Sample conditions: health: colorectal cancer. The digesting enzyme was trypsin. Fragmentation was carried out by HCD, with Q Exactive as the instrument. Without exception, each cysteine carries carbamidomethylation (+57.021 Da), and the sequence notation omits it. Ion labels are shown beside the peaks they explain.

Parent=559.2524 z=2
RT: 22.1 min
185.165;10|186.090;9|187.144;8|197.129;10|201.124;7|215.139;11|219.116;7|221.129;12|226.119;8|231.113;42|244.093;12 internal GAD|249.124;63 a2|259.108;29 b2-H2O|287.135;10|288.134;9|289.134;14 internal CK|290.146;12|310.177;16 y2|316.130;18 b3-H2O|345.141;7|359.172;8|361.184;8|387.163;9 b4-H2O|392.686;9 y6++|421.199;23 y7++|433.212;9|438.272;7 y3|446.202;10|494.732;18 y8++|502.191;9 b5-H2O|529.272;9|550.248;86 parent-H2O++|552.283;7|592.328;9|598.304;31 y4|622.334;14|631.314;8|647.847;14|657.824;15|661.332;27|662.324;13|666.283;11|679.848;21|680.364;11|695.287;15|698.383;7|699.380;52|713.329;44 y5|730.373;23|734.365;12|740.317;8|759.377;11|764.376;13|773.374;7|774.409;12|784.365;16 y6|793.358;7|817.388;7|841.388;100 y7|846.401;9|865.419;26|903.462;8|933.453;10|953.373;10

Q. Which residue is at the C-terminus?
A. K = lysine.

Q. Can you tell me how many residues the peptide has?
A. 9 amino acid residues.

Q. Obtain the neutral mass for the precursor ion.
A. Result 1116.490 Da; calc: (m/z − 1.00728) × 2.

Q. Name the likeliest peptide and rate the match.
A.
1. EFGADCKYK [0.99]

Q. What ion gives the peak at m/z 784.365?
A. m/z 784.365 is assigned as y6, that is, the last 6 residues (ADCKYK), charge 1+.

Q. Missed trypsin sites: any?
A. The number of missed sites is 1: after K7.